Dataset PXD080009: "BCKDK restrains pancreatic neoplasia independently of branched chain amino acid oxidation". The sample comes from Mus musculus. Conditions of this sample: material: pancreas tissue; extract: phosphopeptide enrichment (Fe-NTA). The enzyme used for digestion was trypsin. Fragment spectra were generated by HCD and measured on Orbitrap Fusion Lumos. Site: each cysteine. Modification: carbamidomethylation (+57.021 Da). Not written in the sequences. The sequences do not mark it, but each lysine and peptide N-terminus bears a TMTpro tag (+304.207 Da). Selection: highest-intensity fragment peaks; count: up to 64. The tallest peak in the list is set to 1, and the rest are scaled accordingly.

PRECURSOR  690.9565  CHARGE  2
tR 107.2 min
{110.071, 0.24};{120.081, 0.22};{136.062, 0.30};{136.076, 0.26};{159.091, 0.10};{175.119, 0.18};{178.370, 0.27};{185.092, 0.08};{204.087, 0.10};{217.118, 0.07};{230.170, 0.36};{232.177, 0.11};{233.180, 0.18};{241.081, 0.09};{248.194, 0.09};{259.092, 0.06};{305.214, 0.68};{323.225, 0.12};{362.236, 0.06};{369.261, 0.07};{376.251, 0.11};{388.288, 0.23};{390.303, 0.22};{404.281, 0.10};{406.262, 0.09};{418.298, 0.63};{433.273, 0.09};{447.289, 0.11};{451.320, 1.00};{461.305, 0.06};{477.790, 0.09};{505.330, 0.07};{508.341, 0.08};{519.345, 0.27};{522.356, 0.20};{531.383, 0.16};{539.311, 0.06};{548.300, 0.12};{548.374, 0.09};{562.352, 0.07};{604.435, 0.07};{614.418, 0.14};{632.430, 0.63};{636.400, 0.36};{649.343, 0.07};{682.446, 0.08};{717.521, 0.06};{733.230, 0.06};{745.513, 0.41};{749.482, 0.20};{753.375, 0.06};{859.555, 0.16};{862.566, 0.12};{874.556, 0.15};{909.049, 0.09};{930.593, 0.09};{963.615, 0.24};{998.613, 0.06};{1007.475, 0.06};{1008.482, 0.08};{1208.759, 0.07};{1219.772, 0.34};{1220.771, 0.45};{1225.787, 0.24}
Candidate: LTLLNAK
Estimated probability: 99%
Close rivals: none in contention
PTMs: only the fixed ones | Calculated monoisotopic mass: 1379.8997 Da | Mass error: -0.9 ppm | Order not fixed by the main ion series: none
Peaks accounted for: 451.320 = y1, 305.214 = tag ion, 632.430 = b3, 418.298 = b1, 745.513 = b4, 636.400 = y3, 519.345 = b2, 963.615 = y6, 390.303 = a1, 749.482 = y4, 522.356 = y2, 859.555 = b5, 614.418 = b3-H2O, 862.566 = y5, 930.593 = b6, 682.446 = precursor-NH3^2, 604.435 = a3, 505.330 = y2-NH3, 717.521 = a4